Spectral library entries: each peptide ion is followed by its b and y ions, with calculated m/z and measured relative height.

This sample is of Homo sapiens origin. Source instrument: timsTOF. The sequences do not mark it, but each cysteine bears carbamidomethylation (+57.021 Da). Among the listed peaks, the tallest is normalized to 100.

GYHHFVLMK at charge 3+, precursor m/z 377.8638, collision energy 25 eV
278.153 : 58.7 y2
321.643 : 98.8 b5^2
358.151 : 51.2 b3
371.177 : 100.0 b6^2
391.237 : 45.3 y3
456.250 : 39.0 y7^2
490.306 : 39.5 y4
495.210 : 65.7 b4
637.374 : 47.1 y5
642.278 : 15.1 b5
741.347 : 27.3 b6
774.433 : 21.5 y6
854.431 : 41.3 b7

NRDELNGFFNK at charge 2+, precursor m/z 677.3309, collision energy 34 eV
261.156 : 51.6 y2
386.178 : 48.5 b3
408.224 : 61.5 y3
515.221 : 40.0 b4
555.293 : 47.7 y4
612.314 : 22.3 y5
628.305 : 100.0 b5
726.357 : 44.6 y6
742.348 : 44.6 b6
799.369 : 32.3 b7
839.441 : 37.7 y7
946.438 : 33.8 b8
968.484 : 44.6 y8
1093.506 : 56.2 b9
1207.549 : 26.1 b10

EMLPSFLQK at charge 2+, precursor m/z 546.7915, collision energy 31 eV
261.090 : 19.0 b2
374.174 : 20.6 b3
388.255 : 14.1 y3
535.324 : 13.0 y4
622.356 : 14.1 y5
719.409 : 100.0 y6
832.493 : 18.2 y7
963.533 : 15.2 y8

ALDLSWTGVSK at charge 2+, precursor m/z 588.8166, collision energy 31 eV
390.235 : 74.6 y4
491.282 : 49.1 y5
677.362 : 52.6 y6
764.394 : 74.6 y7
877.478 : 100.0 y8
992.505 : 35.1 y9

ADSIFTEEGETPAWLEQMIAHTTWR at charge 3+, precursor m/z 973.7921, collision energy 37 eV
387.187 : 100.0 b4
534.256 : 86.0 b5
764.346 : 30.8 b7
985.483 : 92.5 y16^2
1013.994 : 67.3 y17^2
1015.514 : 20.6 y8
1078.515 : 47.7 y18^2
1079.453 : 43.0 b10
1143.036 : 61.7 y19^2
1193.560 : 43.0 y20^2
1267.094 : 54.2 y21^2
1385.699 : 32.7 y11

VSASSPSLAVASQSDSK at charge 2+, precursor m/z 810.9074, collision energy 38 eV
187.108 : 42.6 b2
345.177 : 24.9 b4
432.209 : 42.2 b5
436.204 : 33.7 y4
564.262 : 15.7 y5
616.294 : 28.5 b7
651.294 : 51.8 y6
722.332 : 100.0 y7
729.378 : 63.0 b8
800.415 : 12.5 b9
821.400 : 33.3 y8
892.437 : 22.1 y9
899.483 : 15.3 b10
1005.521 : 18.9 y10
1057.552 : 20.5 b12
1092.553 : 24.1 y11
1189.606 : 53.8 y12
1276.638 : 15.7 y13
1363.670 : 21.3 y14
1434.707 : 12.5 y15

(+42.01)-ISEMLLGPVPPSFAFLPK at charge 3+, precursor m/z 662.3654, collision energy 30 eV
244.166 : 65.3 y2
357.250 : 43.8 y3
729.385 : 18.8 b6
807.460 : 51.7 y15^2
871.981 : 100.0 y16^2

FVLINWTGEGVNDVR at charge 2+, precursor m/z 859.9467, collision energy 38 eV
247.144 : 40.5 b2
274.187 : 15.5 y2
360.228 : 100.0 b3
389.214 : 12.2 y3
473.312 : 39.2 b4
503.257 : 35.3 y4
587.355 : 10.1 b5
602.326 : 13.0 y5
659.347 : 67.4 y6
773.434 : 35.5 b6
788.390 : 32.2 y7
845.411 : 65.2 y8
874.482 : 25.7 b7
931.504 : 11.0 b8
946.459 : 72.1 y9
1060.546 : 9.3 b9
1117.568 : 5.0 b10
1132.538 : 44.6 y10
1216.636 : 3.5 b11
1246.581 : 56.3 y11
1330.679 : 5.9 b12
1359.665 : 8.9 y12
1445.706 : 6.3 b13
1472.749 : 5.4 y13
1544.774 : 4.3 b14

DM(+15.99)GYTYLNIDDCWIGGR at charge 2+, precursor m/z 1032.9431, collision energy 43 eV
232.140 : 100.0 y2
263.070 : 61.4 b2
289.162 : 57.5 y3
483.154 : 20.9 b4
748.356 : 37.9 y6
860.349 : 51.6 b7
863.383 : 40.5 y7
974.392 : 31.4 b8
978.410 : 69.3 y8
1087.476 : 28.1 b9
1205.537 : 50.3 y10
1318.621 : 21.6 y11
1582.732 : 22.9 y13

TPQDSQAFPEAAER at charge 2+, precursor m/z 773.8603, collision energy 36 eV
442.193 : 54.2 b4
657.284 : 100.0 b6
672.331 : 57.3 y6
819.400 : 69.8 y7
875.389 : 35.4 b8
890.437 : 52.1 y8
1220.554 : 58.3 y11

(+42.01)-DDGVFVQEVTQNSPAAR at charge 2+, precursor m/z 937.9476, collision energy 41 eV
330.093 : 59.9 b3
429.162 : 97.0 b4
501.278 : 47.0 y5
576.230 : 43.2 b5
675.298 : 61.4 b6
844.427 : 40.9 y8
932.400 : 31.8 b8
943.496 : 18.9 y9
1072.538 : 67.4 y10
1132.516 : 100.0 b10
1200.597 : 22.0 y11

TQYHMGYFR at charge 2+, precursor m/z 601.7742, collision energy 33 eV
230.114 : 39.3 b2
393.177 : 29.0 b3
530.236 : 100.0 b4
542.272 : 29.0 y4
661.276 : 25.3 b5
673.313 : 30.6 y5
810.372 : 22.0 y6
881.361 : 29.6 b7
973.435 : 47.3 y7
1028.429 : 37.6 b8